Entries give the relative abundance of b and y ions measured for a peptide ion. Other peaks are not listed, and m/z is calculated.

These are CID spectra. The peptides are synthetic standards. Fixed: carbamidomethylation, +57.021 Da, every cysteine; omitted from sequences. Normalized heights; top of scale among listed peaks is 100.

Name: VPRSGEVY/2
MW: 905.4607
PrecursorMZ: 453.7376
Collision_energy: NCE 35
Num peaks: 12
182.081 48 y1
281.150 11 y2
313.666 5 b6++
353.230 3 b3
363.201 15 b7++
404.203 16 y7++
440.262 1 b4
554.246 1 y5
626.326 37 b6
710.347 3 y6
725.394 100 b7
807.400 7 y7

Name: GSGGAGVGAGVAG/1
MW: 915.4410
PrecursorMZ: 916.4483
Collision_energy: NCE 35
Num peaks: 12
431.225 16 y6
486.231 8 b7
530.293 6 y7
543.252 4 b8
587.315 14 y8
614.289 12 b9
658.352 6 y9
671.311 10 b10
715.373 4 y10
770.379 78 b11
772.395 14 y11
841.416 100 b12

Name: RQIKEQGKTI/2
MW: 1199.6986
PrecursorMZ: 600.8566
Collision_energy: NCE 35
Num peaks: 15
233.150 2 y2
285.167 2 b2
398.251 6 b3
420.738 1 b7++
484.785 100 b8++
522.806 7 y9++
526.346 10 b4
535.309 22 b9++
546.325 3 y5
655.389 3 b5
675.367 2 y6
783.447 9 b6
803.462 2 y7
840.469 4 b7
968.564 2 b8

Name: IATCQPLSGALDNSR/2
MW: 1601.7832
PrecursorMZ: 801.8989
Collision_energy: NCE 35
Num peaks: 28
262.151 3 y2
376.194 6 y3
446.207 2 b4
491.221 9 y4
515.270 1 y10++
574.265 12 b5
579.299 2 y11++
604.305 11 y5
659.314 8 y12++
671.318 3 b6
675.342 5 y6
709.838 25 y13++
732.363 24 y7
745.357 6 y14++
784.402 21 b7
819.396 22 y8
871.434 5 b8
928.456 2 b9
932.480 4 y9
999.493 5 b10
1029.532 100 y10
1112.577 5 b11
1157.591 11 y11
1227.604 4 b12
1317.622 3 y12
1341.647 1 b13
1418.669 2 y13
1428.679 1 b14

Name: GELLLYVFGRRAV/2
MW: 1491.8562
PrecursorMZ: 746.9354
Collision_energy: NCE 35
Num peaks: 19
300.155 12 b3
345.224 6 y3
413.239 9 b4
484.277 3 y8++
526.324 6 b5
540.819 12 y9++
558.347 6 y5
574.827 3 b10++
597.361 6 y10++
652.877 34 b11++
653.903 100 y11++
688.396 56 b12++
689.387 34 b6
705.415 3 y6
718.425 3 y12++
788.455 16 b7
804.484 3 y7
967.547 6 y8
1148.646 3 b10

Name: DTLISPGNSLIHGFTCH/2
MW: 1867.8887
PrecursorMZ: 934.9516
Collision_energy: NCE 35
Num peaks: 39
316.107 2 y2
330.166 7 b3
417.155 8 y3
443.250 9 b4
530.282 10 b5
536.256 1 y9++
564.224 4 y4
593.277 2 y10++
621.245 26 y5
624.833 1 b12++
627.335 2 b6
653.344 1 b13++
670.314 52 y12++
684.356 1 b7
713.830 77 y13++
726.878 1 b14++
758.304 43 y6
770.372 16 y14++
777.402 4 b15++
798.399 2 b8
826.914 14 y15++
857.417 5 b16++
871.388 19 y7
877.438 39 y16++
885.431 6 b9
984.472 8 y8
998.515 4 b10
1071.504 11 y9
1111.599 10 b11
1185.547 6 y10
1242.568 13 y11
1248.658 16 b12
1305.680 3 b13
1339.621 100 y12
1426.653 62 y13
1452.748 9 b14
1539.737 4 y14
1553.796 4 b15
1713.827 8 b16

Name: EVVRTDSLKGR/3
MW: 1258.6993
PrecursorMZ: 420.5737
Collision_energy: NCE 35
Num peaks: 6
232.140 12 y2
280.679 100 y5++
360.235 29 y3
466.767 6 y8++
516.301 65 y9++
700.362 18 b6

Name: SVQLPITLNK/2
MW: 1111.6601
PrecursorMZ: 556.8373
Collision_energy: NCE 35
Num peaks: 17
187.108 10 b2
261.156 5 y2
315.166 35 b3
343.216 9 y6++
374.240 4 y3
428.250 37 b4
463.787 82 y8++
475.287 14 y4
525.303 1 b5
588.372 2 y5
638.387 7 b6
685.424 100 y6
739.435 2 b7
798.508 36 y7
852.519 3 b8
926.567 31 y8
966.562 4 b9

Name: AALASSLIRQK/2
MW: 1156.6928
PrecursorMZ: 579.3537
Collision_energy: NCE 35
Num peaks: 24
256.166 32 b3
275.171 6 y2
327.203 14 b4
329.224 2 y5++
372.740 1 y6++
414.235 14 b5
416.256 22 y7++
431.272 56 y3
442.272 5 b9++
451.775 41 y8++
501.267 6 b6
506.301 2 b10++
508.317 88 y9++
543.835 17 y10++
544.357 59 y4
614.351 11 b7
657.441 31 y5
727.435 13 b8
744.473 59 y6
831.505 100 y7
883.536 28 b9
902.542 51 y8
1011.595 15 b10
1015.626 9 y9

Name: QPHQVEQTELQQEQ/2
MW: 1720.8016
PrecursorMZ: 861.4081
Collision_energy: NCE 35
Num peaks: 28
276.119 5 y2
363.178 1 b3
404.178 11 y3
474.730 4 b8++
491.236 1 b4
532.236 15 y4
539.252 2 b9++
590.305 4 b5
595.794 4 b10++
645.320 21 y5
659.823 9 b11++
719.347 9 b6
723.852 20 b12++
748.852 2 y12++
774.363 20 y6
788.374 100 b13++
797.379 23 y13++
847.406 7 b7
875.411 4 y7
948.453 8 b8
1003.469 9 y8
1077.496 16 b9
1132.512 6 y9
1190.580 31 b10
1318.639 20 b11
1359.639 2 y11
1446.697 17 b12
1575.740 4 b13